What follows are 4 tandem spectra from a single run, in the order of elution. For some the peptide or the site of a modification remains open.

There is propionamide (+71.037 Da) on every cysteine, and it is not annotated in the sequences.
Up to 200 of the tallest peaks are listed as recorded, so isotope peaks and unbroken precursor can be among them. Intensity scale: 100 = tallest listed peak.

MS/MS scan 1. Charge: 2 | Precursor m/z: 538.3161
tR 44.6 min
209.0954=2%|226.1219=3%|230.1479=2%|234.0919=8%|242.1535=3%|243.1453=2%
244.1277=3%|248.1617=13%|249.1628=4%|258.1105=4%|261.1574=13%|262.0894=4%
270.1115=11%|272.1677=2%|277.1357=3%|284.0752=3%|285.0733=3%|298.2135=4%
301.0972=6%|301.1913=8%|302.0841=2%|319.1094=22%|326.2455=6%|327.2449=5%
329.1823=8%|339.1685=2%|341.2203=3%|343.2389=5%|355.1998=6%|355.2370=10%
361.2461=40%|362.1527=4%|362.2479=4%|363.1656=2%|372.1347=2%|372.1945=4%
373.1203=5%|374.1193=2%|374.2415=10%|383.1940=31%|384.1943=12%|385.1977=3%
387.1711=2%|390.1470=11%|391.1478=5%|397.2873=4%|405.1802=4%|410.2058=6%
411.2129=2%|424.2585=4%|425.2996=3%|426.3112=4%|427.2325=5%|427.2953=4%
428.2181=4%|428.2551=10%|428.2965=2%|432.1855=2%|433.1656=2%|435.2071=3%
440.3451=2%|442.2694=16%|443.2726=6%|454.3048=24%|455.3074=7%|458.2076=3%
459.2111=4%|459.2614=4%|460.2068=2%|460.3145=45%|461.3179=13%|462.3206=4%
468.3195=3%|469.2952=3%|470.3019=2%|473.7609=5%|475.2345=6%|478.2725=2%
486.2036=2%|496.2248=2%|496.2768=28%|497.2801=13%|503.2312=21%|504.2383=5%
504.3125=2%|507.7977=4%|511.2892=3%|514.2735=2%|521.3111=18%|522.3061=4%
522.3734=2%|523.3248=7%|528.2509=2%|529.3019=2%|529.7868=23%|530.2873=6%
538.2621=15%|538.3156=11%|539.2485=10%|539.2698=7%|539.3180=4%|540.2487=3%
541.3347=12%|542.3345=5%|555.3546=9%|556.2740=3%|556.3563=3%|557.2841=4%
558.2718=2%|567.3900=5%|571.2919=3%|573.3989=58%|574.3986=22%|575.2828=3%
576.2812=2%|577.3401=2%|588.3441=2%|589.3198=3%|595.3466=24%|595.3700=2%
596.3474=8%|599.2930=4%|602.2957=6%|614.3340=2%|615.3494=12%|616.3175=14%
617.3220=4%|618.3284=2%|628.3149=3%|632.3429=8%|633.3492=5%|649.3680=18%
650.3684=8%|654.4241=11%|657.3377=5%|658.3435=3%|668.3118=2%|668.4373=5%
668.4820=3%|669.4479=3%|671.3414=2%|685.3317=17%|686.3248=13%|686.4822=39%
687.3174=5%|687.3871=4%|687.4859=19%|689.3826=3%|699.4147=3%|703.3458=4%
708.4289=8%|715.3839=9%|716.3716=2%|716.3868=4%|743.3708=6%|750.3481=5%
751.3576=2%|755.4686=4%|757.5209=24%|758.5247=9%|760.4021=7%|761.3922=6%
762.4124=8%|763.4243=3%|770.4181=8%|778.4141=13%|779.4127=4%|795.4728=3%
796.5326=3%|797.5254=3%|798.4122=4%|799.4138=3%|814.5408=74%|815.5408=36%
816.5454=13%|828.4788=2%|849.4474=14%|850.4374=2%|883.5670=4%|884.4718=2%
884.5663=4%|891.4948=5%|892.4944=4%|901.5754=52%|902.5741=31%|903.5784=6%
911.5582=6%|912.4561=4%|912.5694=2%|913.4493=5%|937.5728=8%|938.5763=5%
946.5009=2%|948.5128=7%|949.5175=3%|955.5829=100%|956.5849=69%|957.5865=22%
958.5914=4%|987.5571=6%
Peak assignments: 248.1617 = y2+ +TK; 361.2461 = y3+ +L; 460.3145 = y4+ +V; 573.3989 = y5+ +I; 686.4822 = y6+ +I; 757.5209 = y7+ +A; 814.5408 = y8+ +G; 901.5754 = y9+ +S; 262.0894 = b2+ +CS; 319.1094 = b3+ +G; 390.1470 = b4+ +A; 503.2312 = b5+ +I; 616.3175 = b6+ +I; 715.3839 = b7+ +V; 230.1479 = y2-H2O+; 343.2389 = y3-H2O+; 796.5326 = y8-H2O+; 883.5670 = y9-H2O+; 301.0972 = b3-H2O+; 372.1347 = b4-H2O+; 234.0919 = a2+; 362.1527 = a4+; 475.2345 = a5+; 687.3871 = a7+; 538.3156 = prec++; 298.2135 = int(AII); 326.2455 = int(IIV); 329.1823 = int(SGAI); 355.2370 = int(GAII); 427.2953 = int(IVLT); 249.1628 = y2+ 13C; 362.2479 = y3+ 13C; 391.1478 = b4+ 13C; 461.3179 = y4+ 13C; 462.3206 = y4+ 13C2; 504.2383 = b5+ 13C; 574.3986 = y5+ 13C; 617.3220 = b6+ 13C; 618.3284 = b6+ 13C2; 687.4859 = y6+ 13C; 716.3868 = b7+ 13C; 758.5247 = y7+ 13C; 815.5408 = y8+ 13C; 816.5454 = y8+ 13C2; 884.5663 = y9-H2O+ 13C; 902.5741 = y9+ 13C; 903.5784 = y9+ 13C2
Candidate sequences: {"CSGAIIVLTK": "99%"}
Molecular formula: C47H86N12O14S
Mass error: +6.4 ppm
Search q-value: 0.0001
Species: Homo sapiens

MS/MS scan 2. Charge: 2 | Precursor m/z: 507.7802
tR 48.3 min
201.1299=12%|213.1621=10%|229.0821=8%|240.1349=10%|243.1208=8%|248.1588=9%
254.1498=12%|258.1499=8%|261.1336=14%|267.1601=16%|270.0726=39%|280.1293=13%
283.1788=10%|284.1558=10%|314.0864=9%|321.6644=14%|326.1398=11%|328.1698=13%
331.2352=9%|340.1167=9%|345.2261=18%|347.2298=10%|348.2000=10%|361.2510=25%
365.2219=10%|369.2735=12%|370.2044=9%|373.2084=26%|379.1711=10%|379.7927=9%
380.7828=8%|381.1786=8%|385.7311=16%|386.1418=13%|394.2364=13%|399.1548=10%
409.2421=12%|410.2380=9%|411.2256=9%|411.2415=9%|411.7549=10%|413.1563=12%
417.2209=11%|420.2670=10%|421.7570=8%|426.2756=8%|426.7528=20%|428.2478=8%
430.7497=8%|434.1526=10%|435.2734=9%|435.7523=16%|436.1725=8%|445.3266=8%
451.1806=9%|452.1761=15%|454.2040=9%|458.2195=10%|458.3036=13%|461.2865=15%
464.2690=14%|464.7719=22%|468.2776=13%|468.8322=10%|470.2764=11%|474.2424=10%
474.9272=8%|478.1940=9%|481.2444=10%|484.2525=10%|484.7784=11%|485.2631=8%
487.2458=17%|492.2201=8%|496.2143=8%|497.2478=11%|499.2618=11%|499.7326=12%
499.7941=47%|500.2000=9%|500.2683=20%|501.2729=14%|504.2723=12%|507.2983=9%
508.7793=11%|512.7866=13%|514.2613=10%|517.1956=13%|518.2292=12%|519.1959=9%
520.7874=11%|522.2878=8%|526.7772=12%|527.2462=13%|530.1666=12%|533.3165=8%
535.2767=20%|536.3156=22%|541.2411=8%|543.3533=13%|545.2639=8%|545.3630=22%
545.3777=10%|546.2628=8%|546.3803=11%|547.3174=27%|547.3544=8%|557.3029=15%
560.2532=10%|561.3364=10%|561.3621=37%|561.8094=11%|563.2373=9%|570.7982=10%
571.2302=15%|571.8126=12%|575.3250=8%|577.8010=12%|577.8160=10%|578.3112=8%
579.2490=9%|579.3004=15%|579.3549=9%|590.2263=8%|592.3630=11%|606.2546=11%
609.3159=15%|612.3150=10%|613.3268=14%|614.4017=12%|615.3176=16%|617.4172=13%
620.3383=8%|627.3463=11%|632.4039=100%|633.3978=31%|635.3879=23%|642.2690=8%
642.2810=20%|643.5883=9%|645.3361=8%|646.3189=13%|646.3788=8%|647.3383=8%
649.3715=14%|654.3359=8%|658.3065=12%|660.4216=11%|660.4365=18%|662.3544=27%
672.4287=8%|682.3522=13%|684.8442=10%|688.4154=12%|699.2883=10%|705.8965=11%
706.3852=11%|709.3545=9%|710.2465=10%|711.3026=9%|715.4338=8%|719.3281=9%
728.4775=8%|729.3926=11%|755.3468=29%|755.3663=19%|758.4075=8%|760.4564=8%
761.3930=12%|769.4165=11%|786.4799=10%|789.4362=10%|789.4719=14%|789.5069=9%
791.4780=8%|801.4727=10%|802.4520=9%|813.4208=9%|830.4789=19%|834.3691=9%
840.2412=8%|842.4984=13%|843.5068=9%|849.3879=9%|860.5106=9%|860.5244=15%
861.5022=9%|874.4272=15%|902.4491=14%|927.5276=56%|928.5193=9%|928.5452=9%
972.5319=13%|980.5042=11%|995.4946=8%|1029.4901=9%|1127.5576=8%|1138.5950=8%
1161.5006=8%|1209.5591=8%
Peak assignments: 545.3630 = y5+; 632.4039 = y6+ +S; 860.5244 = y8+ +DL; 270.0726 = b3+ +GD(-h2o)D; 571.2302 = b6+ +LST; 642.2810 = b7+ +A; 755.3663 = b8+ +I; 614.4017 = y6-H2O+; 842.4984 = y8-H2O+; 421.7570 = y8-H2O++; 452.1761 = b5-H2O+; 499.2618 = prec-NH3++; 843.5068 = y8-H2O+ 13C
Candidate sequences: {"GD(-h2o)DLSTAILK": "50%", "GDD(-h2o)LSTAILK": "40%"}
Species: Homo sapiens

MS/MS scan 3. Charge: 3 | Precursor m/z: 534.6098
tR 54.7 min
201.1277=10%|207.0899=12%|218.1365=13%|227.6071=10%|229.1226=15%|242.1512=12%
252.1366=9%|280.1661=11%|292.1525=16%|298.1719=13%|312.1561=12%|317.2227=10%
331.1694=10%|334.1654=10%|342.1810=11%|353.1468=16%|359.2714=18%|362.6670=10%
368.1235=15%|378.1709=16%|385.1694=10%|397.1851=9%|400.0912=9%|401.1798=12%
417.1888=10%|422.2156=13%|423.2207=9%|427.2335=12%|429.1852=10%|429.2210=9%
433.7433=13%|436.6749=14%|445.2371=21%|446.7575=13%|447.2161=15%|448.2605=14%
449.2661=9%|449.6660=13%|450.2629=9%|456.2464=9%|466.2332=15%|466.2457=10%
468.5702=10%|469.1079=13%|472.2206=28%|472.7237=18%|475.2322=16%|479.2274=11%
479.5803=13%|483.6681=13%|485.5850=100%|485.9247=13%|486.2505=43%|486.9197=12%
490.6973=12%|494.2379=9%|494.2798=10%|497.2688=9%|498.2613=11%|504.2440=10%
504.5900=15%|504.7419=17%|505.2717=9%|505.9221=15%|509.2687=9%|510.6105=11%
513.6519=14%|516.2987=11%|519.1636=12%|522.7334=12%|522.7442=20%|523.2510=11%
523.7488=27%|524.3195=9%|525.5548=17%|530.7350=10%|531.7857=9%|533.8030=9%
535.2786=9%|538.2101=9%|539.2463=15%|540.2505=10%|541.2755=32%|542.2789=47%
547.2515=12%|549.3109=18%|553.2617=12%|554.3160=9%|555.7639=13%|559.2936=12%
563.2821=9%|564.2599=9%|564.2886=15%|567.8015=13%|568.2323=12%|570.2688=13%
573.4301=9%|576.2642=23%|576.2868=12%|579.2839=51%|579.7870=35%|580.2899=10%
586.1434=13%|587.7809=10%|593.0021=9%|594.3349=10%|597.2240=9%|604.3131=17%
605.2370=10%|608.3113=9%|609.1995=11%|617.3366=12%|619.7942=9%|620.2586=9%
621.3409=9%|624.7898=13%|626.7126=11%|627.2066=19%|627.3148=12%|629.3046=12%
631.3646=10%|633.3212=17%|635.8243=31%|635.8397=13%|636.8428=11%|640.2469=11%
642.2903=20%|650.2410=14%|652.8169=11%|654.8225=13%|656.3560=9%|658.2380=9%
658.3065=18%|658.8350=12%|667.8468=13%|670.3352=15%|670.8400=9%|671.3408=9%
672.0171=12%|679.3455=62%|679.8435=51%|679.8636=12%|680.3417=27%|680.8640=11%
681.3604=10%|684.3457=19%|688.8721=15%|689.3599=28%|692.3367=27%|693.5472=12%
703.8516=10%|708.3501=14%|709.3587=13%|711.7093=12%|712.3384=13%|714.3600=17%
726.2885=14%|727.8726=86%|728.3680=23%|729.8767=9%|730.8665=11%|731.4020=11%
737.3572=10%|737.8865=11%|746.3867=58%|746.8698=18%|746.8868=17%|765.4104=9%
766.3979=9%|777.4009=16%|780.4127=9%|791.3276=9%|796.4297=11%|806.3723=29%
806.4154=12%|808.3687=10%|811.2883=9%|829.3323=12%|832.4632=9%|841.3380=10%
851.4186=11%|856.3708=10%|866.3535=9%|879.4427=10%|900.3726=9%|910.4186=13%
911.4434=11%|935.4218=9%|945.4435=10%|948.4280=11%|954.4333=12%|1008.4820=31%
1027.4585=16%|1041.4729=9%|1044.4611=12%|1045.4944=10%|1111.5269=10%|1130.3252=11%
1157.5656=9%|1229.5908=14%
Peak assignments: 317.2227 = y3+ +VAK; 448.2605 = y4+ +M; 563.2821 = y5+ +N(deam); 692.3367 = y6+ +E; 806.3723 = y7+ +N; 472.2206 = y8++ +H; 522.7442 = y9++ +T; 1157.5656 = y10+ +L; 579.2839 = y10++; 635.8243 = y11++ +L; 679.3455 = y12++ +S; 727.8726 = y13++ +P; 485.5850 = y13+++; 796.4297 = b7+; 201.1277 = y2-NH3+; 1027.4585 = y9-NH3+; 627.3148 = y11-NH3++; 670.3352 = y12-H2O++; 427.2335 = b4-H2O+; 466.2457 = int(LTHN); 472.7237 = y8++ 13C; 523.2510 = y9++ 13C; 579.7870 = y10++ 13C; 580.2899 = y10++ 13C2; 670.8400 = y12-H2O++ 13C; 671.3408 = y12-H2O++ 13C2; 679.8435 = y12++ 13C; 680.3417 = y12++ 13C2; 728.3680 = y13++ 13C
Candidate sequences: {"FPSLLTHNEN(deam)MVAK": "90%", "FPSLLTHN(deam)ENMVAK": "10%"}
Molecular formula: C71H112N18O22S
Mass error: +9.8 ppm
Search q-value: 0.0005
Species: Homo sapiens

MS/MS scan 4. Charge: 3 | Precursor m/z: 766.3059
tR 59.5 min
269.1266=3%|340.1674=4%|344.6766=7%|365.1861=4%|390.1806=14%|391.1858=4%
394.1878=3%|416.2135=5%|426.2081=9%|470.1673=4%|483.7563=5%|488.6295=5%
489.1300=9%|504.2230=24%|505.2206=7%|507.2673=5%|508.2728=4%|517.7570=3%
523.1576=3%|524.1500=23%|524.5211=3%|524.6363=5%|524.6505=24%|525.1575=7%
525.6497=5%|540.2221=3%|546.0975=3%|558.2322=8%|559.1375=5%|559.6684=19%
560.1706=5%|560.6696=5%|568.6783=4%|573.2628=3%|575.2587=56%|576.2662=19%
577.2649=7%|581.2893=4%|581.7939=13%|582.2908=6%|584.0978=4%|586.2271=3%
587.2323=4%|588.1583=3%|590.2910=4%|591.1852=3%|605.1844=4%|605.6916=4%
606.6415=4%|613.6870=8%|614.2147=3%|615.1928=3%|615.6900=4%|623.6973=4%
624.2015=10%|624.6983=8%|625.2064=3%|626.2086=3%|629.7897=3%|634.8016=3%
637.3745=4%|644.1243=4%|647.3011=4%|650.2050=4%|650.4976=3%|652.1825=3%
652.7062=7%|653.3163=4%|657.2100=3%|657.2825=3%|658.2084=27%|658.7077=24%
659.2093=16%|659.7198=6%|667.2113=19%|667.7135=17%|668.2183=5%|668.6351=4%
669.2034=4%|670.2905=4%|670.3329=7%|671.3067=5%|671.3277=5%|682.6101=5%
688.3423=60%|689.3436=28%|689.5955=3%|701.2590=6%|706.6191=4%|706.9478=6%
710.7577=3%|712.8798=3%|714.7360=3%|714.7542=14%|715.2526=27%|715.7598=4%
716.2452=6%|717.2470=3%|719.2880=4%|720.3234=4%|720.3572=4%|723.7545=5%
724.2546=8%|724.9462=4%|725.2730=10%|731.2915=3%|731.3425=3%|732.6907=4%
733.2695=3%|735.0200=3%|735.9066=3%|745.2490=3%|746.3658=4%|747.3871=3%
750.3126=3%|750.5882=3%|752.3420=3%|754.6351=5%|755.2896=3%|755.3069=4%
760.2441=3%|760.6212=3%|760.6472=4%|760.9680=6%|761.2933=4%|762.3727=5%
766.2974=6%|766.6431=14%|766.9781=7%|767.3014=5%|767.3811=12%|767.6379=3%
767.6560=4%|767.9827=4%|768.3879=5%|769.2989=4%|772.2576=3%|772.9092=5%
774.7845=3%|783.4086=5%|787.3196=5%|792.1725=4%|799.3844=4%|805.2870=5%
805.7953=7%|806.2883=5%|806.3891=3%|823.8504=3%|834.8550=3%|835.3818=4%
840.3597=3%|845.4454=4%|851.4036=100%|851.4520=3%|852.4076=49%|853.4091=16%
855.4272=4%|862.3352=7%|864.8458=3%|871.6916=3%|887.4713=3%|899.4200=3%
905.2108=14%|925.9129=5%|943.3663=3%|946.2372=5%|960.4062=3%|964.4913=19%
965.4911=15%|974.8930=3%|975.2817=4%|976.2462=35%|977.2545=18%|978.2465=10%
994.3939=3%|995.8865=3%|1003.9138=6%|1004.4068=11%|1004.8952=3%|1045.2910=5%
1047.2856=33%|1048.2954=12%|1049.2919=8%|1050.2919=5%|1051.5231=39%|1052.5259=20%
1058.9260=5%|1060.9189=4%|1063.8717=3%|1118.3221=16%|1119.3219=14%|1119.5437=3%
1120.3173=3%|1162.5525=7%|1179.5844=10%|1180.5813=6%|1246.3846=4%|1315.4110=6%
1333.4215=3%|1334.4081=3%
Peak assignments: 390.1806 = y3+ +HAY; 504.2230 = y4+ +N; 575.2587 = y5+ +A; 688.3423 = y6+ +I; 344.6766 = y6++; 851.4036 = y7+ +Y; 426.2081 = y7++; 964.4913 = y8+ +L; 1051.5231 = y9+ +S; 1179.5844 = y10+ +Q; 590.2910 = y10++; 905.2108 = b9+; 976.2462 = b10+ +A; 1047.2856 = b11+ +A; 1118.3221 = b12+ +A; 1246.3846 = b13+ +Q; 1333.4215 = b14+ +S; 558.2322 = y5-NH3+; 671.3067 = y6-NH3+; 517.7570 = y9-NH3++; 1162.5525 = y10-NH3+; 581.2893 = y10-H2O++; 1058.9260 = y21-NH3++; 1315.4110 = b14-H2O+; 760.6212 = prec-NH3+++; 391.1858 = y3+ 13C; 576.2662 = y5+ 13C; 577.2649 = y5+ 13C2; 689.3436 = y6+ 13C; 852.4076 = y7+ 13C; 853.4091 = y7+ 13C2; 965.4911 = y8+ 13C; 977.2545 = b10+ 13C; 1048.2954 = b11+ 13C; 1049.2919 = b11+ 13C2; 1050.2919 = b11+ 13C3; 1052.5259 = y9+ 13C; 1119.3219 = b12+ 13C; 1120.3173 = b12+ 13C2; 1180.5813 = y10+ 13C
Candidate sequences: {"YEGSGEDGGAAAQSLYIANHAY with an iron(III) ion in place of three protons (+52.911 Da); the site is not settled": "90%"}
Species: Homo sapiens

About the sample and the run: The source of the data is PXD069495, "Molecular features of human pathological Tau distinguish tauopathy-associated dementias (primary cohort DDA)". Organism(s): Homo sapiens. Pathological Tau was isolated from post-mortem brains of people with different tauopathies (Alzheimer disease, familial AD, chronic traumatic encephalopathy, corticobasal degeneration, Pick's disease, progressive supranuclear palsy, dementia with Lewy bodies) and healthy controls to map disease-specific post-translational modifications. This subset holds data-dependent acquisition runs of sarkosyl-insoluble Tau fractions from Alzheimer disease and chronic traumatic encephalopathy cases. Digestion was done with trypsin. Acquisition was done on timsTOF Pro.